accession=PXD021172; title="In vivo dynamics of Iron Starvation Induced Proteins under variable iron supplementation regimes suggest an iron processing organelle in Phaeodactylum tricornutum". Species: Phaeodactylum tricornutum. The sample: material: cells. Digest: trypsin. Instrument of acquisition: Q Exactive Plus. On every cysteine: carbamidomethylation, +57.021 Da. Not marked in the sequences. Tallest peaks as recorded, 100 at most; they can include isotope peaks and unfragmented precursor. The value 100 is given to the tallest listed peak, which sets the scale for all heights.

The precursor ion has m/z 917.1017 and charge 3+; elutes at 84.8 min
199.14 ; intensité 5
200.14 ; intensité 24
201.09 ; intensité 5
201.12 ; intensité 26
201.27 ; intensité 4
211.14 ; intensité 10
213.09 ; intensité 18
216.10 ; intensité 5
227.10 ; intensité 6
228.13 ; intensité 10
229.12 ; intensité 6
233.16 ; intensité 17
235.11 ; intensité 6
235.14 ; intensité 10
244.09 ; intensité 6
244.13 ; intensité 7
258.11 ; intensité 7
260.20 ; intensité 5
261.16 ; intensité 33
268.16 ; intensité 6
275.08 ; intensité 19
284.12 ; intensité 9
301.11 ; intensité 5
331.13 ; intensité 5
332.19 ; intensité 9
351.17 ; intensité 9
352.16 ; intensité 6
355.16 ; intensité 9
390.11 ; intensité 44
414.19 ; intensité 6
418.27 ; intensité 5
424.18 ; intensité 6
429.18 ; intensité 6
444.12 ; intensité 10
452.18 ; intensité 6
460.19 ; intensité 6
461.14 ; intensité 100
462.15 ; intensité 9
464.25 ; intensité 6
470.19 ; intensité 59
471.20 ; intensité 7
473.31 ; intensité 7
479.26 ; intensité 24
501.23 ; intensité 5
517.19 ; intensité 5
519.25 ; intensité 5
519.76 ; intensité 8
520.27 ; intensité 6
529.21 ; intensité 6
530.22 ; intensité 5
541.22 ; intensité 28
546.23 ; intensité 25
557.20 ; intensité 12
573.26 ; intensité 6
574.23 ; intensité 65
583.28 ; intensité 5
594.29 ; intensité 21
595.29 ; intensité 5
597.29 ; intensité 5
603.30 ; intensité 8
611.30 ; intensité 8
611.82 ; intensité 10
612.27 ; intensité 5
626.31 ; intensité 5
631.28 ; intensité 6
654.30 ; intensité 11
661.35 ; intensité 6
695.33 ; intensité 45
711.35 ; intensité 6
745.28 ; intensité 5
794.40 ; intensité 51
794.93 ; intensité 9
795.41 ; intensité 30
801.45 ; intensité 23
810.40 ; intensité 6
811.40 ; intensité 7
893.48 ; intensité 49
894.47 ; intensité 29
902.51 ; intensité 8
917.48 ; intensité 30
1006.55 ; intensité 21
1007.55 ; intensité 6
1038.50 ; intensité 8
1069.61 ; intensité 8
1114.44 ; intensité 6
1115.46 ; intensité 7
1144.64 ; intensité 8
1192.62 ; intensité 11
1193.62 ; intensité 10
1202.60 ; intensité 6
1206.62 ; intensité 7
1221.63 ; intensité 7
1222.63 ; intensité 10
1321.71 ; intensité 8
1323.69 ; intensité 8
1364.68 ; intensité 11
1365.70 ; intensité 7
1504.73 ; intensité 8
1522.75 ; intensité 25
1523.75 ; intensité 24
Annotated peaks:
261.16 → y2
332.19 → y3
479.26 → y4
594.29 → y5
695.33 → y6
794.40 → y7
893.48 → y8
1006.55 → y9
1192.62 → y10
1364.68 → y12
1522.75 → y14
275.08 → b2
390.11 → b3
461.14 → b4
574.23 → b5
1114.44 → b11
244.13 → y2-NH3
1504.73 → y14-H2O
444.12 → b4-NH3
557.20 → b5-NH3
546.23 → a5
199.14 → int. VV
201.12 → int. VT
211.14 → int. IP
213.09 → int. PD
216.10 → int. GTG
258.11 → int. DAA
284.12 → int. PDA
301.11 → int. NDA
331.13 → int. GTGD
355.16 → int. PDAA
414.19 → int. NDAI
470.19 → int. PDAAD
541.22 → int. PDAADA
462.15 → b4 iso1
471.20 → int. PDAAD iso1
595.29 → y5 iso1
1007.55 → y9 iso1
1193.62 → y10 iso1
1523.75 → y14 iso1
Peptide call: CNDAIPDAADAIGTGDWLVVTDFANK
ID confidence: very strong, 99%
Modified residues: only the fixed ones
Monoisotopic mass: 2748.2701 Da
Error: +4.8 ppm
Intensity explained: 62%
Bonds covered: 16 of 25
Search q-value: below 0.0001
Organism: Phaeodactylum tricornutum
Order not fixed by the main ion series: C1-N2, P6-A11, G13-T14, G15-D16, N25-K26